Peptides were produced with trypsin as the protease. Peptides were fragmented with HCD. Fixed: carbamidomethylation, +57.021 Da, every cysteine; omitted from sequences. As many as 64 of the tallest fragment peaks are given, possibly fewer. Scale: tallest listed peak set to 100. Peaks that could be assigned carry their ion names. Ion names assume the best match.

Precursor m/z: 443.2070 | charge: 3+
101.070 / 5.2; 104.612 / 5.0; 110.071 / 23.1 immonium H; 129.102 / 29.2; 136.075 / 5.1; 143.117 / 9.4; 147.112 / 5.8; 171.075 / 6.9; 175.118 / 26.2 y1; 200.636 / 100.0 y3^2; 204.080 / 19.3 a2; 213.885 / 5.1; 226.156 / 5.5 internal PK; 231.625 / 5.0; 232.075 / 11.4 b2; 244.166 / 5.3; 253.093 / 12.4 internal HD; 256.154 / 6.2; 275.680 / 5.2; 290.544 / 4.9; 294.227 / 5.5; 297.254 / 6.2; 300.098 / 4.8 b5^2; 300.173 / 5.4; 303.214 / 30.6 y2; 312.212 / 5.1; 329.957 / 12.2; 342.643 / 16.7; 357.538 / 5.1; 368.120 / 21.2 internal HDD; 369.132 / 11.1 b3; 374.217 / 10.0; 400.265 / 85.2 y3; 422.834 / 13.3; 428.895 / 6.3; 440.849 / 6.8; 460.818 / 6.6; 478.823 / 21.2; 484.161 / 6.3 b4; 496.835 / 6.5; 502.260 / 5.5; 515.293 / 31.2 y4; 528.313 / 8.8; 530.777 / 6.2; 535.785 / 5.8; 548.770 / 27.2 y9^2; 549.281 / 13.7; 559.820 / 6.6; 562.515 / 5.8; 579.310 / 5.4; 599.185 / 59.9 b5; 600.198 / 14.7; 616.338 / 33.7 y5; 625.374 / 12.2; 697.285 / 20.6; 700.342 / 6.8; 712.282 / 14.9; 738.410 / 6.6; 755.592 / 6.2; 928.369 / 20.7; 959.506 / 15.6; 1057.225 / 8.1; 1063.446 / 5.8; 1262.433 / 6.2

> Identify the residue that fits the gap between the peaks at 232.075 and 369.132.
Delta = 137.057; match: histidine (H) (residue mass 137.059).

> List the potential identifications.
ACHDDITDPKR
Estimated probability: 99%

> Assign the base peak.
m/z 200.636 is y3^2: the last 3 residues (PKR), charge 2+.

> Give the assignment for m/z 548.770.
That's y9^2 at m/z 548.770, in other words the last 9 residues (HDDITDPKR), charge 2+.